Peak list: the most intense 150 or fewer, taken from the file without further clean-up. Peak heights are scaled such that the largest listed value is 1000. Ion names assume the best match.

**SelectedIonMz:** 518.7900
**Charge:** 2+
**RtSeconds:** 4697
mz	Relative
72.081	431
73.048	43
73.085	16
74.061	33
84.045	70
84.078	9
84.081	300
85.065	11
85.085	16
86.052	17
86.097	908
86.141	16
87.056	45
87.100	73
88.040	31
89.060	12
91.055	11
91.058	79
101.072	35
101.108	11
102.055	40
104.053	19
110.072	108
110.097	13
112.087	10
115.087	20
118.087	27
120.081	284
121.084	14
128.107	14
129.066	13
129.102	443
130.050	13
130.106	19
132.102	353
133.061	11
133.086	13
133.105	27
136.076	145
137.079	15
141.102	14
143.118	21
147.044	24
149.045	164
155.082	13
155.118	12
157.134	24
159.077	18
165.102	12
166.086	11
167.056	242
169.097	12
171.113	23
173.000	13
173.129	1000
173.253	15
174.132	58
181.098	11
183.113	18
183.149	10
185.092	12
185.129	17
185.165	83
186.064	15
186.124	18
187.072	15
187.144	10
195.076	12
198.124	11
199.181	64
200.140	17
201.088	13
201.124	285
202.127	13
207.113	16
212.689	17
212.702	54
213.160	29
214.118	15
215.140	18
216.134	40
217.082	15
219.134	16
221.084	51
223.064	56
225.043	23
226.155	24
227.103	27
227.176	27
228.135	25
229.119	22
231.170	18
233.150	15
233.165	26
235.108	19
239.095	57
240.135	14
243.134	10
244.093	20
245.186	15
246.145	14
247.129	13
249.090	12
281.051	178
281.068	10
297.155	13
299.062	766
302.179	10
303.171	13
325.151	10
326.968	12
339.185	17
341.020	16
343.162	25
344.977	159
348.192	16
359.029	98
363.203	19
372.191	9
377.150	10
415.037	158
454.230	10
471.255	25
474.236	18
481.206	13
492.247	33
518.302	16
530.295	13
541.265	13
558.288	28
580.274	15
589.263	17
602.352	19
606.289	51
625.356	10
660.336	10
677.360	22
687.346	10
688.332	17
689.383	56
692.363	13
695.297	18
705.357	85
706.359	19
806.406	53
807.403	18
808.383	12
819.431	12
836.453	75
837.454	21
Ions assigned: 132.10 (y1+); 231.17 (y2+); 602.35 (y5+); 689.38 (y6+); 836.45 (y7+); 201.12 (b2+); 348.19 (b3+); 692.36 (b6+); 806.41 (b7+); 213.16 (y2-H2O+); 819.43 (y7-NH3+); 183.11 (b2-H2O+); 173.13 (a2+); 186.12 (internal NV-CO); 198.12 (internal SK-H2O); 207.11 (internal FS-CO); 214.12 (internal NV); 216.13 (internal SK); 235.11 (internal FS); 244.09 (internal EN); 325.15 (internal ENV-H2O); 343.16 (internal ENV); 363.20 (internal FSK); 372.19 (internal KEN); 471.26 (internal KENV); 492.25 (internal FSKE); 72.08 (immonium V); 84.05 (immonium E-H2O); 84.08 (immonium K-NH3); 86.10 (immonium L/I); 87.06 (immonium N); 101.11 (immonium K); 102.06 (immonium E); 120.08 (immonium F); 73.09 (immonium V isotope); 85.09 (immonium K-NH3 isotope); 87.10 (immonium L/I isotope); 121.08 (immonium F isotope); 133.11 (y1+ isotope); 174.13 (a2+ isotope); 202.13 (b2+ isotope); 807.40 (b7+ isotope); 837.45 (y7+ isotope)
Candidate: SLFSKENVL
Confidence: confident
Modified residues: none
Calculated monoisotopic mass: 1035.5601 Da
Precursor mass error: +5.2 ppm
Matched intensity: 50%
Bond coverage: 6 of 8
Residues the ladder does not order: S1-L2, K5-E6

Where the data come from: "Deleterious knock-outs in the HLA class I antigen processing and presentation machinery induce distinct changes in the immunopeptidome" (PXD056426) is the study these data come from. organism=Homo sapiens. The peptides under study were measured in the absence of a protease digestion step. Acquisition: HCD on Q Exactive HF.